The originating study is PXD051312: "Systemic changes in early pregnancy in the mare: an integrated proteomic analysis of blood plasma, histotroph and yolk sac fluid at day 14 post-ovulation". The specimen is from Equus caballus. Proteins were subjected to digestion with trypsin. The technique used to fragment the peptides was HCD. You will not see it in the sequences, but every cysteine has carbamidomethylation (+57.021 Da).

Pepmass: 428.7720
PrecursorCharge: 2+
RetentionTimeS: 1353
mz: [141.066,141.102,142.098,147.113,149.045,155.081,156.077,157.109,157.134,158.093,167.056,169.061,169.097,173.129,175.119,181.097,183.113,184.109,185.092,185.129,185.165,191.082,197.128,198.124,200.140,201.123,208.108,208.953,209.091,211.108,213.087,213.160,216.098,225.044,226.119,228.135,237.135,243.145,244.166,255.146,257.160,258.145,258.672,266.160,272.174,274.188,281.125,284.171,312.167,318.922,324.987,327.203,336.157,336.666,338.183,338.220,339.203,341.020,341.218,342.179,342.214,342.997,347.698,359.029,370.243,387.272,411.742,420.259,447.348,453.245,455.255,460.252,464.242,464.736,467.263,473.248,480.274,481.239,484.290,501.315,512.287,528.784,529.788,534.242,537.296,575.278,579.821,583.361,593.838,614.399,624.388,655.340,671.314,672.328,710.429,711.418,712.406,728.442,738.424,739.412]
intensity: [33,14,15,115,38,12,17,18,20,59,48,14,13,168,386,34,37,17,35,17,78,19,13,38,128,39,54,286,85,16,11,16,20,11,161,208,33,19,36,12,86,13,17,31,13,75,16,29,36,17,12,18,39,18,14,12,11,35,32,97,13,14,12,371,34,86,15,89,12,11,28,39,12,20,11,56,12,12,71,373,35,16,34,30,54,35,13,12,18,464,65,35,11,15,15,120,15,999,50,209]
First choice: KNINIVR
Confidence in the match: 99%
Mods: none | Matched intensity: 56% | Protein: Aconitate hydratase, mitochondrial (ACO2, A0A9L0RDF4) | Position in protein: 81-87 | Protein's organism: Equus caballus | Cleavage: one end was not made by the enzyme
Peak assignments:
ion	m/z
y1-18	157.109
y1-17	158.093
y1	175.119
int(IV-28)	185.165
int(NI-28)	200.140
int(IV)	213.160
b2-17	226.119
int(NI)	228.135
b2	243.145
y2-17	257.160
y2	274.188
int(NIV)	327.203
b3-18	338.220
b3-17	339.203
int(INI)	341.218
int(NIN)	342.179
y3-17	370.243
y3	387.272
p-17^2+	420.259
b4-17	453.245
y4-17	484.290
y4	501.315
b5	583.361
y5	614.399
y6-17	711.418
y6	728.442